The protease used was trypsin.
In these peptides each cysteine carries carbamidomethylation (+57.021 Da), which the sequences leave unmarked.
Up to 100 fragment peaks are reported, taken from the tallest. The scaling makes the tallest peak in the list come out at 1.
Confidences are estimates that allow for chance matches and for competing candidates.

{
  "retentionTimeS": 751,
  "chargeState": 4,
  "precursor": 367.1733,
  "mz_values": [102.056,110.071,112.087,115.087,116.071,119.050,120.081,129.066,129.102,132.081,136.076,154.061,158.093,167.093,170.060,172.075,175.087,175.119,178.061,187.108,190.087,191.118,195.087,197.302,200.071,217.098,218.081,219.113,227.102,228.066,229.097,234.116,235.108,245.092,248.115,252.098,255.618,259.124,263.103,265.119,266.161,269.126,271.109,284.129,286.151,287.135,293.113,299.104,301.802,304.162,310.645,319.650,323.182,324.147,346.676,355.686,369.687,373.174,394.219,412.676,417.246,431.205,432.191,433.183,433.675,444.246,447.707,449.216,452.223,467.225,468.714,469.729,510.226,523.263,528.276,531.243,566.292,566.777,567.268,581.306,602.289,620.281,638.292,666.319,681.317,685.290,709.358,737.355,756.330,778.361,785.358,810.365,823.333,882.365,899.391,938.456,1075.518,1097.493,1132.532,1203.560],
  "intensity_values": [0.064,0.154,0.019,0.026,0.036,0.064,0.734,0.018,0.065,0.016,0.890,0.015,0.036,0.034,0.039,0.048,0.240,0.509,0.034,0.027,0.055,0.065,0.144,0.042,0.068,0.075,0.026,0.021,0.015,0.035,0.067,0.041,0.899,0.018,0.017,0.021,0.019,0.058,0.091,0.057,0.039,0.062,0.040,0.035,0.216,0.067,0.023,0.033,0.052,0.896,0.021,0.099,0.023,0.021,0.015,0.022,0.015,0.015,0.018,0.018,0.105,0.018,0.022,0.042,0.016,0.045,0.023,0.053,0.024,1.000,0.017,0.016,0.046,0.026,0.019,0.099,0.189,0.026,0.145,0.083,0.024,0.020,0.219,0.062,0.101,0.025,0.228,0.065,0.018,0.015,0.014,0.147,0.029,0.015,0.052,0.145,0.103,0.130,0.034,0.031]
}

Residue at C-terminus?
R (arginine).

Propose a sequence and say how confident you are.
DFAGHKEDVYER
Confidence: secure

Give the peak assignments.
  102.056 imm E
  110.071 imm H
  112.087 imm R-NH3
  120.081 imm F
  129.066 int(AG)
  136.076 imm Y
  158.093 y1-NH3
  167.093 int(GH-CO)
  175.119 y1
  191.118 int(FA-CO)
  195.087 int(GH)
  219.113 int(FA)
  234.116 y3(2+)
  235.108 a2
  245.092 b2-H2O
  263.103 b2
  265.119 int(YE-CO)
  266.161 int(HK)
  286.151 y2-H2O
  287.135 y2-NH3
  293.113 int(YE)
  304.162 y2
  323.182 int(GHK)
  373.174 int(KED)
  394.219 int(AGHK)
  449.216 y3-H2O
  452.223 int(GHKE)
  467.225 y3
  469.729 y7(2+)
  566.292 y4
  566.777 y9(2+)
  602.289 y10(2+)
  681.317 y5
  785.358 b7
  810.365 y6
  882.365 b8-H2O
  938.456 y7
  1075.518 y8
  1132.532 y9

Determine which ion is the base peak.
The identity of the m/z 467.225 peak is y3: the last 3 residues (YER), charge 1+.

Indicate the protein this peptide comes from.
Ketol-acid reductoisomerase, mitochondrial (SMACR_03111, A0A8S8ZUD5), residues 57 to 68.